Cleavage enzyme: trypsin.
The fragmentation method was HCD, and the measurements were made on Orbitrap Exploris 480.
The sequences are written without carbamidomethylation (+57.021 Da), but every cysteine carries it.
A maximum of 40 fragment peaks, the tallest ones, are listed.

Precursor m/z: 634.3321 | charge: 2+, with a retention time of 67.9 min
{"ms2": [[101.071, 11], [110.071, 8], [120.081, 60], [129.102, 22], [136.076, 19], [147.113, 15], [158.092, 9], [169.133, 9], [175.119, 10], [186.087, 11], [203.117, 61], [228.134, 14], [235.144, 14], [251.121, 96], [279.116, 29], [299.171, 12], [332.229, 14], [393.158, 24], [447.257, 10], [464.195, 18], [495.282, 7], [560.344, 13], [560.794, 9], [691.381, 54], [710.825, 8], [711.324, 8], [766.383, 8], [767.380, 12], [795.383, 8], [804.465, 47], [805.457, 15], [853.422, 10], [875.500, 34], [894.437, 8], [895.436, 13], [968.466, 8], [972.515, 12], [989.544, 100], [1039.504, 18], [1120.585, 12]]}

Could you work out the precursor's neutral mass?
With 1.00728 as the proton mass, (m/z − 1.00728) × 2 = 1266.650 Da.

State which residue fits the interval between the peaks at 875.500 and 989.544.
The gap equals 114.044 and corresponds to asparagine (N), which has a residue mass of 114.043.

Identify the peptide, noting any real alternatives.
FMNAIMLDGKK [very high]

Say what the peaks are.
* 120.081 = F immonium
* 129.102 = y1-H2O
* 147.113 = y1
* 158.092 = internal-NA-CO
* 186.087 = internal-NA
* 251.121 = a2
* 279.116 = b2
* 299.171 = internal-NAI
* 332.229 = y3
* 393.158 = b3
* 447.257 = y4
* 464.195 = b4
* 560.344 = y5
* 560.794 = y10^2
* 691.381 = y6
* 804.465 = y7
* 875.500 = y8
* 972.515 = y9-NH3
* 989.544 = y9
* 1120.585 = y10